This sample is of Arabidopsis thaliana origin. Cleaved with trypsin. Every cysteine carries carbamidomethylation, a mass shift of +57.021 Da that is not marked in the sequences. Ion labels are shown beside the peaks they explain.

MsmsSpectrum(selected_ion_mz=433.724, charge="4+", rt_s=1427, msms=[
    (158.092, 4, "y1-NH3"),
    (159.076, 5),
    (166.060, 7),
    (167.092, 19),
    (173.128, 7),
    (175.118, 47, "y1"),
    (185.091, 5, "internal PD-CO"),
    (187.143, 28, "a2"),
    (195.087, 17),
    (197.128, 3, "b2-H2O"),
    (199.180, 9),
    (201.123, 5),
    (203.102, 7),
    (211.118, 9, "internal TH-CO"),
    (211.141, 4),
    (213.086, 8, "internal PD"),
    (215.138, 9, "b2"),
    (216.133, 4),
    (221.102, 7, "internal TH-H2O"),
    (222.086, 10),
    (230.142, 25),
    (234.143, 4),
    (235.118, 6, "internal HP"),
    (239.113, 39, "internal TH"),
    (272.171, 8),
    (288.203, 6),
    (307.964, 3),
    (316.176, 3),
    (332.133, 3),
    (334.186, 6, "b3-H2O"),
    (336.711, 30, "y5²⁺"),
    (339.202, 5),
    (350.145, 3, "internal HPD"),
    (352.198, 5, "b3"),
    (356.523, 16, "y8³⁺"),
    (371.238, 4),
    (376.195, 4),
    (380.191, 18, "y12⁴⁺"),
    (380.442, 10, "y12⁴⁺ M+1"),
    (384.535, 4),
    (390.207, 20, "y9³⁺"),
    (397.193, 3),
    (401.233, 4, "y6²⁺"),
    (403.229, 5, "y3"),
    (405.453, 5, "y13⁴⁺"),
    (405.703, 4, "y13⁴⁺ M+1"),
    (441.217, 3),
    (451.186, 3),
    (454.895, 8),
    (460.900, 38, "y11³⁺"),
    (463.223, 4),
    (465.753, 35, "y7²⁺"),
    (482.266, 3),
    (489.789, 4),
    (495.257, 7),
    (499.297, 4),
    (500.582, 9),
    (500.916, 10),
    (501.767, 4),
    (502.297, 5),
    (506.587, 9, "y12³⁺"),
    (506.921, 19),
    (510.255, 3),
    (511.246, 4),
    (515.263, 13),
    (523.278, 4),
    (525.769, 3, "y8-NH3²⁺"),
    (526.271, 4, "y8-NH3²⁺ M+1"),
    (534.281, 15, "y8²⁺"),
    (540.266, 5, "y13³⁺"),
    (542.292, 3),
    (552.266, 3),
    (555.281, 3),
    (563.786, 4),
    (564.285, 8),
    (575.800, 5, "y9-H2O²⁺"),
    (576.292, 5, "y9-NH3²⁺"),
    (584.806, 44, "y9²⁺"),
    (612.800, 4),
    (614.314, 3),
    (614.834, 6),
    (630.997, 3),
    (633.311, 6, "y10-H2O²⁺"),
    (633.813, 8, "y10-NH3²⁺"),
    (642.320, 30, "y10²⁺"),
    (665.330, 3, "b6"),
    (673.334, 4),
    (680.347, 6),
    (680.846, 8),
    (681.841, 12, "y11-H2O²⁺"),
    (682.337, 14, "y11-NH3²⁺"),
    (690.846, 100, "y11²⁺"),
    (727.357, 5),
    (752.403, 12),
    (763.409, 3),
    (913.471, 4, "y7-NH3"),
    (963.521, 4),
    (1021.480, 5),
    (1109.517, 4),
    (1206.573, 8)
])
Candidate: ITHPDTHEELRLDR
Estimated probability: 99%
Could also be: none
Modified residues: none
Calculated monoisotopic mass: 1730.8700 Da
Intensity explained: 63%
Cleavages seen: 11 of 13
Observed mass: 1730.867 Da
Stretches of unproven order: L10-R11, L12-D13